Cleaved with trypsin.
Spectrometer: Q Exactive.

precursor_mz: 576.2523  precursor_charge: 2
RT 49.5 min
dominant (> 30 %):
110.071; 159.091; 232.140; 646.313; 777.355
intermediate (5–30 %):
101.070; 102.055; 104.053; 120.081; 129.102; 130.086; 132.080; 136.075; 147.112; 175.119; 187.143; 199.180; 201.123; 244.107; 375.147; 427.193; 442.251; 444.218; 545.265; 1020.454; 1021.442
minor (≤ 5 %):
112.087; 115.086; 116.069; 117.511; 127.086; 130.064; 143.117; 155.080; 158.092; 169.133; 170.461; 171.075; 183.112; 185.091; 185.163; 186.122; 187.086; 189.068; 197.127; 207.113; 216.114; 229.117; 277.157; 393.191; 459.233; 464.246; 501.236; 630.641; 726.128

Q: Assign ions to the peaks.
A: 104.053 -> immonium M, 112.087 -> immonium R-NH3, 158.092 -> y1-NH3+, 159.091 -> immonium W, 175.119 -> y1+, 189.068 -> b2+, 216.114 -> GW-CO internal, 232.140 -> y2+, 244.107 -> GW internal, 375.147 -> b3+, 427.193 -> y4-NH3+, 444.218 -> y4+, 545.265 -> y5+, 646.313 -> y6+, 777.355 -> y7+, 1020.454 -> y9+

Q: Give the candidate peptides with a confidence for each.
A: MGWMTTPDGR
Confidence: almost certain, 99%